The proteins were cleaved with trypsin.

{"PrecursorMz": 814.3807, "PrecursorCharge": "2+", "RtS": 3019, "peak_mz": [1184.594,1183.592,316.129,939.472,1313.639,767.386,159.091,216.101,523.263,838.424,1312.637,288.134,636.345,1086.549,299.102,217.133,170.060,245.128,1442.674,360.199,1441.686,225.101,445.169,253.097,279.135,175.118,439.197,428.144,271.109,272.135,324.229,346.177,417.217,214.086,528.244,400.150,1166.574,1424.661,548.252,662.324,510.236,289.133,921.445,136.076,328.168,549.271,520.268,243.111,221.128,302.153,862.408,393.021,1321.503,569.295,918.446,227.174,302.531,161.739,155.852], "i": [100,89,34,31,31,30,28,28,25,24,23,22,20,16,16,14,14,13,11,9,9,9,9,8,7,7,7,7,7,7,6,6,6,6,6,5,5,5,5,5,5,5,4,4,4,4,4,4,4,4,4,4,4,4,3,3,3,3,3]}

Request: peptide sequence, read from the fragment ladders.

The precursor ion (m/z 814.3807, charge 2+) has a neutral mass of 1626.747 Da.

y series, C-terminal end first, starting from the mass of water plus a proton (19.018):
y1 175.118: +156.100 = R
y3 360.199: +185.081 = a gap that may be A + N, or G + Q (this step gives no order)
y4 523.263: +163.064 = Y
y5 636.345: +113.082 = L/I
y6 767.386: +131.041 = M
y7 838.424: +71.038 = A
y8 939.472: +101.048 = T
y9 1086.549: +147.077 = F
y10 1183.592: +97.043 = P
y11 1312.637: +129.045 = E
y12 1441.686: +129.049 = E
Between the last y ion and the whole peptide (MH+): 186.07 = W

With a proton (1.007) as the starting point, the b ladder from the N-terminus reads:
b2 316.129: +315.122 = a gap that may be E + W (this step gives no order)
b3 445.169: +129.040 = E

So far the sequence reads WEEPFTAMLY[gap 185.081]R, with masses in place of the unread parts. Leu and Ile weigh the same, so both are written L.

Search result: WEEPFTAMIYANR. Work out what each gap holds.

AN weighs 185.080, for the gap of 185.081.
Peptide mass: 1626.750 Da (calculated).

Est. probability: 99%
Ions assigned: 136.076 (immonium Y), 159.091 (immonium W), 175.118 (y1+), 217.133 (internal PF-CO), 245.128 (internal PF), 272.135 (y2-NH3+), 288.134 (a2+), 316.129 (b2+), 328.168 (internal PFT-H2O), 346.177 (internal PFT), 360.199 (y3+), 417.217 (internal TAMI), 445.169 (b3+), 523.263 (y4+), 548.252 (internal PFTAM), 636.345 (y5+), 767.386 (y6+), 838.424 (y7+), 939.472 (y8+), 1086.549 (y9+), 1166.574 (y10-NH3+), 1183.592 (y10+), 1184.594 (y10+ M+1), 1312.637 (y11+), 1313.639 (y11+ M+1), 1424.661 (y12-NH3+), 1441.686 (y12+)